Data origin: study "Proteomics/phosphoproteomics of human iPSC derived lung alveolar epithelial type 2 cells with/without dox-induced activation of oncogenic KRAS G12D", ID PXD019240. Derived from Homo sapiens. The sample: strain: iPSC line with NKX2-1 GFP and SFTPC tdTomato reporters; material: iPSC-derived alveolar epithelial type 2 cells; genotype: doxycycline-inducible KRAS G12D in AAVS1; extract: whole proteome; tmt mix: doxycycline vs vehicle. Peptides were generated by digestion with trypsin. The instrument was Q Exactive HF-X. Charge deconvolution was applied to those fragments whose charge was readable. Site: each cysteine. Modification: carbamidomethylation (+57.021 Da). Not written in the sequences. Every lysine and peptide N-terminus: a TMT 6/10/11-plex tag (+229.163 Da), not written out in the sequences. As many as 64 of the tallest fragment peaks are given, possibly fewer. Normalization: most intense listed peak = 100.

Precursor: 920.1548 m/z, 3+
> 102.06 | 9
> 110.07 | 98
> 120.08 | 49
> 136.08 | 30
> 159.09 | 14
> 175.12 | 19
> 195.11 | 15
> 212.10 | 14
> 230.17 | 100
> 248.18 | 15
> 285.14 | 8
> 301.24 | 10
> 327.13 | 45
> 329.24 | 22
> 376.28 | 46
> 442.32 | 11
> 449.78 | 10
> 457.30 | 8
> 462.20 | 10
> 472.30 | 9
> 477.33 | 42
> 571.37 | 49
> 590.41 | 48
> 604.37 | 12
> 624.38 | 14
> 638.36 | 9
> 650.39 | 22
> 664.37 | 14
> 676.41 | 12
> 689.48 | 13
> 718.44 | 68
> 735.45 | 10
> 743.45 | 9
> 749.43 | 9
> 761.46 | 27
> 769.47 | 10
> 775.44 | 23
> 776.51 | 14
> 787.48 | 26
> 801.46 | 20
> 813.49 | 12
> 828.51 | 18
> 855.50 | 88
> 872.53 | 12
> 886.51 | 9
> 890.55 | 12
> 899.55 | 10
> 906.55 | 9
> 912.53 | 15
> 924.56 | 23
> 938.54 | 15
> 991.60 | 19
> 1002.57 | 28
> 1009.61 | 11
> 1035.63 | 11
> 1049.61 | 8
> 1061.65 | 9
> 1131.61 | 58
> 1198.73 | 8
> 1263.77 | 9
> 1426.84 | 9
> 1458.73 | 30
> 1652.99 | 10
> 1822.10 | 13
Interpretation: VLEFHFEPNDYFTNSVLTK
Probability: 99%
Error: +0.2 ppm
Intensity explained: 61%
Cleavages seen: 14 of 18
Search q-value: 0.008
Source protein: Nucleosome assembly protein 1-like 4 (NAP1L4, Q99733)
Residues: 205-223
Organism: Homo sapiens
Precursor neutral mass: 2757.443 Da
Specificity: one end was not made by the enzyme
Order not shown by the fragments: P8-F12
Identified fragments: 102.06 = immonium E | 110.07 = immonium H | 120.08 = immonium F | 136.08 = immonium Y | 212.10 = PN internal | 230.17 = cleaved tag | 285.14 = FH internal | 301.24 = a1+ | 327.13 = PND internal | 329.24 = b1+ | 376.28 = y1+ | 442.32 = b2+ | 477.33 = y2+ | 571.37 = b3+ | 590.41 = y3+ | 689.48 = y4+ | 718.44 = b4+ | 776.51 = y5+ | 855.50 = b5+ | 890.55 = y6+ | 991.60 = y7+ | 1002.57 = b6+ | 1131.61 = b7+